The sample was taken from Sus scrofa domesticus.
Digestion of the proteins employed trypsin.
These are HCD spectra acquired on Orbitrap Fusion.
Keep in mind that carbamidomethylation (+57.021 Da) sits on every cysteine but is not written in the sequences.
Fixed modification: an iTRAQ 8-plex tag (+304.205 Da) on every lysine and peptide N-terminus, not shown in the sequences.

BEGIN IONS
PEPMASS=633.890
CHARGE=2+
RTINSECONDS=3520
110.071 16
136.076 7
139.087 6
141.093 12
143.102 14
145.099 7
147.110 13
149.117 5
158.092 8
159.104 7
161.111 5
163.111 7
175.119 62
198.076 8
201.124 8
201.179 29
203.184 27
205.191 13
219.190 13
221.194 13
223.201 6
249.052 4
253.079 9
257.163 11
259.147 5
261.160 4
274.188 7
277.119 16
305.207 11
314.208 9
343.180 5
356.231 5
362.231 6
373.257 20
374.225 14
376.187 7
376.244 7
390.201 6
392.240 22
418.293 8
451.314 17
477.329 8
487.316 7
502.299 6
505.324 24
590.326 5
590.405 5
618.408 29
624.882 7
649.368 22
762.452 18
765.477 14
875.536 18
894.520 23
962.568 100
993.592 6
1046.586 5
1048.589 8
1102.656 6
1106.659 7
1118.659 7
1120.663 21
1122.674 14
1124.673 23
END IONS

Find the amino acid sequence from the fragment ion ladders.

The precursor ion (m/z 633.890, charge 2+) has a neutral mass of 1265.765 Da.

Stepping through the y ions from the C-terminus, beginning from water plus a proton (19.018):
y1 175.119: +156.101 = R
y2 274.188: +99.069 = V
y3 373.257: +99.069 = V
y4 502.299: +129.042 = E
y5 649.368: +147.069 = F
y6 762.452: +113.084 = L/I
y7 875.536: +113.084 = L/I
Subtract the last y ion from the whole peptide (MH+): 391.24 = S with the terminal +304.21

Series: b; read from: N-terminus; start: a proton (1.007):
b1 392.240: +391.233 = S with the terminal +304.21
b2 505.324: +113.084 = L/I
b3 618.408: +113.084 = L/I
b4 765.477: +147.069 = F
b5 894.520: +129.043 = E
b6 993.592: +99.072 = V
Whole peptide (MH+, less water) minus the last b ion: 255.17 = a gap that may be R + V (this step gives no order)

The spectrum matches SLIFEVVR, whose calculated mass is 1265.765 Da. The ladders do not distinguish L from I.

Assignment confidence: confident, 99%
Ions assigned: 158.092: y1-17; 175.119: y1; 257.163: y2-17; 274.188: y2; 356.231: y3-17; 373.257: y3; 376.187: internal-FEV; 390.201: internal-IFE; 392.240: b1; 477.329: a2; 487.316: b2-18; 502.299: y4; 505.324: b2; 618.408: b3; 624.882: parent-18^2; 649.368: y5; 762.452: y6; 765.477: b4; 875.536: y7; 894.520: b5; 993.592: b6